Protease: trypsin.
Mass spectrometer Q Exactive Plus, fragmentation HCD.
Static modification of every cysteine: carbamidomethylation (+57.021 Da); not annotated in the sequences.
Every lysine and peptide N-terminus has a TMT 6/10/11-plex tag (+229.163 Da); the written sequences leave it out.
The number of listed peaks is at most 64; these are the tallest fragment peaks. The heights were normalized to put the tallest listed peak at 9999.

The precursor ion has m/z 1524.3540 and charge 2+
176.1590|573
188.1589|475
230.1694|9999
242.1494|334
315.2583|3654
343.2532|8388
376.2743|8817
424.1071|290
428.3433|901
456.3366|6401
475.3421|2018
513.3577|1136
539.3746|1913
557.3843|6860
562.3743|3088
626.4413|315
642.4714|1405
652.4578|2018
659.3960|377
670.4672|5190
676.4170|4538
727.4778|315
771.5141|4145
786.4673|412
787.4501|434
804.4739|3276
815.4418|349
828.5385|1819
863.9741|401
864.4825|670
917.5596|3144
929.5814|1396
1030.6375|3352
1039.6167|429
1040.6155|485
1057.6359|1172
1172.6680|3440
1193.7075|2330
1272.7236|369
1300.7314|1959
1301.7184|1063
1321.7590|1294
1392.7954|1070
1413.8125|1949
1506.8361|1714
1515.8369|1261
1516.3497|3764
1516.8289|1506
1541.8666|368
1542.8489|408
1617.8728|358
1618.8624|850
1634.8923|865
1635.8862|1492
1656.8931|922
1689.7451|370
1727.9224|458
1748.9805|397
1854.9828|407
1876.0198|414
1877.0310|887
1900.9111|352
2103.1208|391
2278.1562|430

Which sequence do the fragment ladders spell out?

Precursor m/z 1524.3540 at 2+ works out to 3046.693 Da neutral mass.

We read the y series from the C-terminus, starting from water plus a proton (19.018):
y1 376.2743: +357.2565 = K(+229.16)
y2 475.3421: +99.0678 = V
y3 562.3743: +87.0322 = S
y4 676.4170: +114.0427 = N
y5 804.4739: +128.0569 = Q
y6 917.5596: +113.0857 = L/I
y7 1030.6375: +113.0779 = L/I
y8 1193.7075: +163.0700 = Y
y9 1321.7590: +128.0515 = Q
y10 1392.7954: +71.0364 = A
y11 1506.8361: +114.0407 = N
y12 1634.8923: +128.0562 = Q
y14 1876.0198: +241.1275 = maybe L/I + Q; order not shown
What remains between the final y ion and the whole peptide (MH+)? 1171.68 = a gap of unknown composition

b series from the N-terminal end, starting value H+ (1.007):
b1 343.2532: +342.2459 = L/I with the terminal +229.16
b2 456.3366: +113.0834 = L/I
b3 557.3843: +101.0477 = T
b4 670.4672: +113.0829 = L/I
b5 771.5141: +101.0469 = T
b6 828.5385: +57.0244 = G
b7 929.5814: +101.0429 = T
b8 1057.6359: +128.0545 = Q
b9 1172.6680: +115.0321 = D
b10 1300.7314: +128.0634 = Q
b11 1413.8125: +113.0811 = L/I
b12 1541.8666: +128.0541 = Q

Sequence matched: IITITGTQDQIQNAQYLLQNSVK (theoretical mass 3046.707 Da). The mass differences alone cannot distinguish L from I.

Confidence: confident
Interpreted peaks:
230.17: cleaved tag
376.27: y1
343.25: b1
557.38: b3
456.34: b2
670.47: b4
676.42: y4
771.51: b5
1516.35: p-NH3(2+) isotope
315.26: a1
1172.67: b9
1030.64: y7
804.47: y5
917.56: y6
562.37: y3
1193.71: y8
475.34: y2
652.46: b4-H2O
1300.73: b10
1413.81: b11
539.37: b3-H2O
828.54: b6
1506.84: y11
1635.89: y12 isotope
642.47: a4
929.58: b7
1321.76: y9
1515.84: p-NH3(2+)
1057.64: b8
1392.80: y10
428.34: a2
1877.03: y14 isotope
1634.89: y12
1040.62: b8-NH3
787.45: y5-NH3
1876.02: y14
786.47: y5-H2O
1854.98: b15
659.40: y4-NH3
1272.72: a10
1541.87: b12
1617.87: y12-NH3
242.15: internal QI